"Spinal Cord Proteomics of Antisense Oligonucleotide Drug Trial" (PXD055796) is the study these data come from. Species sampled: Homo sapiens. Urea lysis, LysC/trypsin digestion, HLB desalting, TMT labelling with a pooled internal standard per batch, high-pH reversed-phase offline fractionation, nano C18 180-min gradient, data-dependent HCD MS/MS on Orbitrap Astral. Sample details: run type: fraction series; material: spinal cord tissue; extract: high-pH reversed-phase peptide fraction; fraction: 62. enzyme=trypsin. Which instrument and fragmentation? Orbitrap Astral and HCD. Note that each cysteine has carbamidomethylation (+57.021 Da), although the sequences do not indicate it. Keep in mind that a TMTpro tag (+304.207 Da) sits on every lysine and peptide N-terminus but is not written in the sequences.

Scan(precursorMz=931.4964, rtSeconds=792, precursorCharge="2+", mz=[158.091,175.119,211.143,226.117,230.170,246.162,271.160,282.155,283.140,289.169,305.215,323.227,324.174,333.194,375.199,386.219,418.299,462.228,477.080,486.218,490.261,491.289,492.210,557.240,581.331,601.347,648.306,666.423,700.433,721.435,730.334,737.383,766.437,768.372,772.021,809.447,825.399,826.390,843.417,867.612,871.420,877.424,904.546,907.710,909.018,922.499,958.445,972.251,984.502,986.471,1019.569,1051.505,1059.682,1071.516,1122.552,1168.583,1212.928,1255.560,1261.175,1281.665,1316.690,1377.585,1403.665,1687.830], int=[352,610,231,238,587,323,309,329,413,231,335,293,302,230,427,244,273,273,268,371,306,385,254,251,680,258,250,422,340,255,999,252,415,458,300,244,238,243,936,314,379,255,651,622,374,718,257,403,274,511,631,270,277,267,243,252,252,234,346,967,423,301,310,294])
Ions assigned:
ion	m/z
y(1)-NH3	158.091
y(1)	175.119
intact tag	305.215
y(3)	375.199
b(2)	581.331
a(3)	666.423
y(6)	730.334
y(7)-H2O	825.399
y(7)-NH3	826.390
y(7)	843.417
b(5)	904.546
precursor-H2O²⁺	922.499
y(8)	958.445
b(6)	1019.569
y(9)	1071.516
y(10)	1168.583
y(11)	1281.665
Assignment: FELPLDIPEEEAR (99%)
Modifications: only the fixed ones
Molecular formula: C78[13C]7H133N17[15N]2O27
Mass error: -0.6 ppm
Backbone bonds with an ion: 8 of 12
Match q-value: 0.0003
Protein: Protein unc-13 homolog A (UNC13A, Q9UPW8)
Position in protein: 127-139
Measured neutral mass: 1860.978 Da
Order not shown by the fragments: F1-E2, P8-E10, E11-A12